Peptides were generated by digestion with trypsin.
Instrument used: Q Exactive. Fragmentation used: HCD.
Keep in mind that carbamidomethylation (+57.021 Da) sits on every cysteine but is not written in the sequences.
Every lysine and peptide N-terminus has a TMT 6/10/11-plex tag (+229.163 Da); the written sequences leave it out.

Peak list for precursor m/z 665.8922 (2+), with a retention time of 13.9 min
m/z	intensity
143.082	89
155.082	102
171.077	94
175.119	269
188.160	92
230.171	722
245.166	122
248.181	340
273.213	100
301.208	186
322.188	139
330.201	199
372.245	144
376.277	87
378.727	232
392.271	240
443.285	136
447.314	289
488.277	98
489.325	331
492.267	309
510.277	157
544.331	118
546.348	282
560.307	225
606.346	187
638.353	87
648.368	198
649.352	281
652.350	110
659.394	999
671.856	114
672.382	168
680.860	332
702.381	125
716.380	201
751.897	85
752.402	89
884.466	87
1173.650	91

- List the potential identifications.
  AAATQPDAK
Reliability: near certain, 99%
Runners-up: n/a

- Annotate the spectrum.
  230.171 tag ion | 273.213 a1 | 301.208 b1 | 330.201 y4 2+ | 372.245 b2 | 376.277 y1 | 443.285 b3 | 447.314 y2 | 544.331 b4 | 659.394 y4 | 884.466 b7

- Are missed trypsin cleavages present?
  No, none.

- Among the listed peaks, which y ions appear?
  y1, y2 and y4.